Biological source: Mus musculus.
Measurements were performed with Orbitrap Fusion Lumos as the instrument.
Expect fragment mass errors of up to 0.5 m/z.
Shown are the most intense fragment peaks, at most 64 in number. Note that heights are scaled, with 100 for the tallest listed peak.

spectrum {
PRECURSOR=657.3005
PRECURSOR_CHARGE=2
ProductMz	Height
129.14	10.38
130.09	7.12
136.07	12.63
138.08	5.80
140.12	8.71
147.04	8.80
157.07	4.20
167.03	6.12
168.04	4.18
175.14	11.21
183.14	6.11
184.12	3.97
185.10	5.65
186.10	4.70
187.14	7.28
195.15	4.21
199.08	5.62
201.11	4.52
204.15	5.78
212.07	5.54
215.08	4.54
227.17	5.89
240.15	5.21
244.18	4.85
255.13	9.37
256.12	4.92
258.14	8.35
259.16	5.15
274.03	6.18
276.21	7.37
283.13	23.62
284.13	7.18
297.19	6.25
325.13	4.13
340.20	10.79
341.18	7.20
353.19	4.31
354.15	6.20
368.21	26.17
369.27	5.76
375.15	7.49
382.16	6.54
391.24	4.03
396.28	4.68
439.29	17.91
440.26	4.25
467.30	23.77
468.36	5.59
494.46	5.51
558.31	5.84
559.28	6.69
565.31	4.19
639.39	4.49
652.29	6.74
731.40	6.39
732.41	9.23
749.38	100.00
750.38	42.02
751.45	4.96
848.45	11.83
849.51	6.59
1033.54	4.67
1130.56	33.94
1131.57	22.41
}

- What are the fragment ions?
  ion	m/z
y1	175.14
y2	276.21
y6	652.29
y7	749.38
y8	848.45
y11	1033.54
y1-H2O	157.07
y2-H2O	258.14
b2-H3PO4	183.14
b3-H3PO4	240.15
b4-H3PO4	297.19
b5-H3PO4	368.21
b6-H3PO4	467.30
b5-H3PO4 isotope	369.27
b6-H3PO4 isotope	468.36
y7 isotope	750.38
y8 isotope	849.51

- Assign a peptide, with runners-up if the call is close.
  1) LS(+79.97)GGAVPSASMTR | 99%